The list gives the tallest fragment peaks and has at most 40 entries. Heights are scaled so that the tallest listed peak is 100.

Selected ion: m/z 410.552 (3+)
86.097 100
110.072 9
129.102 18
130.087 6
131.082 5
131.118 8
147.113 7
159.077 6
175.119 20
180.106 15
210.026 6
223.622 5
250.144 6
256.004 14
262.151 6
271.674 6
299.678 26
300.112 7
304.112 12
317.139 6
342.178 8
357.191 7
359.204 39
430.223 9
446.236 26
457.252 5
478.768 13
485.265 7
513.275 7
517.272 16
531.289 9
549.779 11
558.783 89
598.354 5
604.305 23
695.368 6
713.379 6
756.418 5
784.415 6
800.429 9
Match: LC[Carbamidomethyl]RPVSASPSR
Probability correct: 99%
Close rivals: none
Modified residues: carbamidomethylation on C2
Elemental formula: C50H88N18O16S
Intensity explained: 73%
Cleavages seen: 9 of 10
Stretches of unproven order: P4-V5
Fragment annotation: 175.119 y1 | 262.151 y2 | 359.204 y3 | 180.106 y3++ | 446.236 y4 | 223.622 y4++ | 517.272 y5 | 604.305 y6 | 800.429 y8 | 478.768 y9++ | 558.783 y10++ | 430.223 b3 | 713.379 b6 | 357.191 b6++ | 784.415 b7 | 342.178 y3-NH3 | 549.779 y10-H2O++ | 695.368 b6-H2O | 756.418 a7 | 131.082 int SA-CO | 159.077 int SA | 317.139 int C[Carbamidomethyl]R | 86.097 L/I immonium

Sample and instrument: The sample derives from Nicotiana tabacum. Agroinfiltrated leaves ground in lysis buffer with 0.375% formaldehyde, quenched with glycine, anti-myc magnetic bead IP, SDS elution, trypsin digestion; nanoLC-MS/MS on EASY-nLC 1000 with Q Exactive Plus, spectral counting. Sample conditions: material: leaves; treatment: formaldehyde crosslinking; extract: anti-myc immunoprecipitation.